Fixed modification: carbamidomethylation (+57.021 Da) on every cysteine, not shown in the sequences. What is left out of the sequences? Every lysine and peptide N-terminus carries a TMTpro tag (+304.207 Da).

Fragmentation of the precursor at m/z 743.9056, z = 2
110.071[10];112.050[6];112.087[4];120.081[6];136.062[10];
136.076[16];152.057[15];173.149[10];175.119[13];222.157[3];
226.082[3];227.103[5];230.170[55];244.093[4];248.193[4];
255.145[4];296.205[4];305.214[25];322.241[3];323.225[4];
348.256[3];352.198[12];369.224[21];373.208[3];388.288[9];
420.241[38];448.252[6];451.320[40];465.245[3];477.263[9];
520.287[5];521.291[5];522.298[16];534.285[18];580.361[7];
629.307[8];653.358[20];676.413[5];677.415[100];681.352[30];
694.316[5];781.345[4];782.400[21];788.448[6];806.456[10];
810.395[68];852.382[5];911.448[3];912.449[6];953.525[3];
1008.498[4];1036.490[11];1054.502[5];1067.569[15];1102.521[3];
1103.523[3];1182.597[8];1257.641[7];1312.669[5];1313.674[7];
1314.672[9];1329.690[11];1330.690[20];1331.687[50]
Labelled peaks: {"y1 +K": 451.320, "y2 +E": 580.361, "y3 +P": 677.415, "y4 +E": 806.456, "y5 +F": 953.525, "y7 +GG": 1067.569, "b1 +D": 420.241, "b2 +G": 477.263, "b3 +G": 534.285, "b4 +F": 681.352, "b5 +E": 810.395, "b7 +PE": 1036.490, "y4-H2O": 788.448, "a4": 653.358, "a5": 782.400, "a7": 1008.498, "int EP": 227.103, "imm. F": 120.081, "cleaved tag": 305.214}
Possible peptides: {"DGGFEPEK": "secure"}
Modifications: only the fixed ones
Calculated monoisotopic mass: 1485.7961 Da
Intensity explained: 51%
From protein: Rho guanine nucleotide exchange factor 17 (ARHGEF17, Q96PE2)
Position in protein: 448-455
Taxon: Homo sapiens
Observed mass: 1485.797 Da
Residues whose order the peaks leave open: none

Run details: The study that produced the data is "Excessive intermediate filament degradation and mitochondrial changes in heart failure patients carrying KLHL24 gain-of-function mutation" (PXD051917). organism=Homo sapiens. The protease here was trypsin. The instrument in this experiment was Orbitrap Exploris 480; ions were fragmented by HCD.